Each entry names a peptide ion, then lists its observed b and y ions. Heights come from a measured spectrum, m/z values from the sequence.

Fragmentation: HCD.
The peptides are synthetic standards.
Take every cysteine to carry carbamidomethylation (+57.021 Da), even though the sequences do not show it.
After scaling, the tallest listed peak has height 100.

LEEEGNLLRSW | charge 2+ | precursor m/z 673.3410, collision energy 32
1103.548:100 [y9]
845.463:75 [y7]
243.134:60 [b2]
974.505:54 [y8]
561.314:43 [y4]
448.230:36 [y3]
674.398:26 [y5]
1232.591:23 [y10]
788.441:18 [y6]
372.177:13 [b3]
292.129:12 [y2]
205.097:8 [y1]
1054.553:6 [b9]
571.296:3 [b10^2]
785.368:3 [b7]
501.219:2 [b4]
672.284:2 [b6]
1141.585:2 [b10]
558.241:1 [b5]

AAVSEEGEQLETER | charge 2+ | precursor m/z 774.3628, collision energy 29
961.458:100 [y8]
1090.501:98 [y9]
1306.576:96 [y11]
1219.544:52 [y10]
534.252:36 [y4]
242.150:34 [b3]
775.394:33 [y6]
647.336:30 [y5]
405.209:26 [y3]
143.081:11 [b2]
653.792:11 [y11^2]
329.182:9 [b4]
904.437:8 [y7]
1014.474:7 [b10]
175.119:6 [y1]
304.162:6 [y2]
1143.516:6 [b11]

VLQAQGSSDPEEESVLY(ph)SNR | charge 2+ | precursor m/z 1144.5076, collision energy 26
1402.589:100 [y11]
376.194:71 [y3]
732.308:68 [y5]
619.224:65 [y4]
886.427:56 [b9]
918.408:44 [y7]
341.218:43 [b3]
540.314:37 [b5]
412.255:36 [b4]
974.402:22 [y17^2]
1176.493:21 [y9]
597.336:20 [b6]
1038.431:19 [y18^2]
1047.451:19 [y8]
1748.701:17 [y15]
1517.616:14 [y12]
175.119:10 [y1]
213.160:9 [b2]
1604.648:9 [y13]
289.162:8 [y2]
684.367:8 [b7]
938.883:7 [y16^2]
831.376:6 [y6]
874.854:6 [y15^2]

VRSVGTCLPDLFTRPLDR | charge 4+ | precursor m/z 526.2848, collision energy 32
615.336:100 [y10^2]
509.296:20 [y8^2]
760.377:17 [b7]
410.559:13 [y10^3]
566.809:10 [y9^2]
175.119:8 [y1]
671.878:8 [y11^2]
567.303:6 [b15^3]
600.346:6 [b6]
751.893:4 [y12^2]
499.299:3 [b5]
500.283:3 [y4]
873.461:3 [b8]
442.277:2 [b4]
452.754:2 [y7^2]
300.677:1 [b6^2]
380.692:1 [b7^2]

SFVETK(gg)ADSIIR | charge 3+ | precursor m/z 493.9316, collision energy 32
674.383:100 [y6]
603.346:62 [y5]
235.108:58 [b2]
488.319:53 [y4]
509.288:41 [y8^2]
1017.569:30 [y8]
175.119:21 [y1]
288.203:20 [y2]
623.344:19 [y10^2]
916.521:18 [y7]
458.764:17 [y7^2]
401.287:12 [y3]
334.176:10 [b3]
573.809:5 [y9^2]
463.219:3 [b4]

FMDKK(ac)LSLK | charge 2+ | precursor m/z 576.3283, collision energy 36
873.540:100 [y7]
502.794:51 [y8^2]
147.113:47 [y1]
630.419:39 [y5]
758.513:34 [y6]
460.313:30 [y4]
347.229:28 [y3]
1004.581:27 [y8]
437.274:25 [y7^2]
260.197:18 [y2]
692.344:16 [b5]
279.116:12 [b2]
379.760:11 [y6^2]
805.428:11 [b6]
394.143:10 [b3]
892.460:10 [b7]
522.238:6 [b4]
446.733:2 [b7^2]

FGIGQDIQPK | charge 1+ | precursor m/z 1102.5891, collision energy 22
859.431:100 [b8]
485.308:41 [y4]
372.224:23 [y3]
731.372:16 [b7]
785.415:12 [y7]
618.288:11 [b6]
600.335:8 [y5]
244.166:7 [y2]
898.499:5 [y8]
503.261:4 [b5]
956.484:4 [b9]
955.521:2 [y9]

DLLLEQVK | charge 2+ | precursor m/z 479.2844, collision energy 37
229.118:100 [b2]
616.366:89 [y5]
729.451:59 [y6]
503.282:57 [y4]
246.181:35 [y2]
374.240:25 [y3]
147.113:22 [y1]
342.202:11 [b3]
455.286:1 [b4]

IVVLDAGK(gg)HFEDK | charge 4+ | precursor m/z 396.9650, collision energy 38
675.310:100 [y5]
262.140:86 [y2]
213.160:72 [b2]
538.251:66 [y4]
147.113:53 [y1]
459.227:30 [y6^2]
391.182:27 [y3]
523.257:25 [y8^2]
487.738:21 [y7^2]
917.448:21 [y6]
974.469:19 [y7]
580.770:16 [y9^2]
312.228:12 [b3]
1045.506:12 [y8]
1160.533:11 [y9]
338.158:7 [y5^2]
637.312:6 [y10^2]
736.381:3 [y12^2]

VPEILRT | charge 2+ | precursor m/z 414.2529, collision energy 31
364.719:100 [y6^2]
631.377:90 [y5]
502.335:64 [y4]
728.430:50 [y6]
389.251:15 [y3]
276.167:6 [y2]
120.066:5 [y1]
197.128:4 [b2]